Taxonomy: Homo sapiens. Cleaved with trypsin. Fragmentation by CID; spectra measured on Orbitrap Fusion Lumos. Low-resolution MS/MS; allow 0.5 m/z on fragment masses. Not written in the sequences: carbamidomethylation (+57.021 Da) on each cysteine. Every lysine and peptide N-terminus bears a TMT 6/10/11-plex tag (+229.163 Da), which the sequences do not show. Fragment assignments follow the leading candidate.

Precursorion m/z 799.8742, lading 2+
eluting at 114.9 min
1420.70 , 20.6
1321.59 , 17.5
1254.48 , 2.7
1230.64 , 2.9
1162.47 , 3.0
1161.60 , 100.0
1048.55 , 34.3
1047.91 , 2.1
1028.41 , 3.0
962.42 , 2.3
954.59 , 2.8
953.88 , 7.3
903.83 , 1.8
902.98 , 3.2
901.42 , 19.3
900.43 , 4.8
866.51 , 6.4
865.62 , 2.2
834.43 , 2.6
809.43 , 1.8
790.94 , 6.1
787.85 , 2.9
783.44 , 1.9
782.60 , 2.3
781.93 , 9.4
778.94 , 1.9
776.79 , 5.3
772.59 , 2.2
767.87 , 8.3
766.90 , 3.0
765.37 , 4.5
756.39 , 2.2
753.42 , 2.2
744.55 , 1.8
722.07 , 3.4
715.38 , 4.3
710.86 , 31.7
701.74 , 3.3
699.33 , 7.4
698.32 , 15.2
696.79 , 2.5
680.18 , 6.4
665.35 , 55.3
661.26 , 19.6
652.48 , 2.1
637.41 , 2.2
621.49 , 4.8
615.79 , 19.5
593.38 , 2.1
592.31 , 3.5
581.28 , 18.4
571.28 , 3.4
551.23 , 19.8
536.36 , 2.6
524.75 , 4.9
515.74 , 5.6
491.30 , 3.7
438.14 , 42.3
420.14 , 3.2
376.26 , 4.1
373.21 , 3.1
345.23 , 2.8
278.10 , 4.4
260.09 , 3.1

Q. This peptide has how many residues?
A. It has 11 residues.

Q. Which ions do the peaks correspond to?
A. 260.09 y2-18; 278.10 y2; 345.23 b1; 420.14 y3-18; 438.14 y3; 551.23 y4; 571.28 b3; 698.32 y5; 699.33 b4; 790.94 parent-18^2+; 900.43 y7; 901.42 b6; 1028.41 y8; 1048.55 b7; 1161.60 b8; 1162.47 b8 isotope; 1254.48 y10; 1321.59 b9; 1420.70 b10

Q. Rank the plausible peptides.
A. DPEQTTFICVC (99%)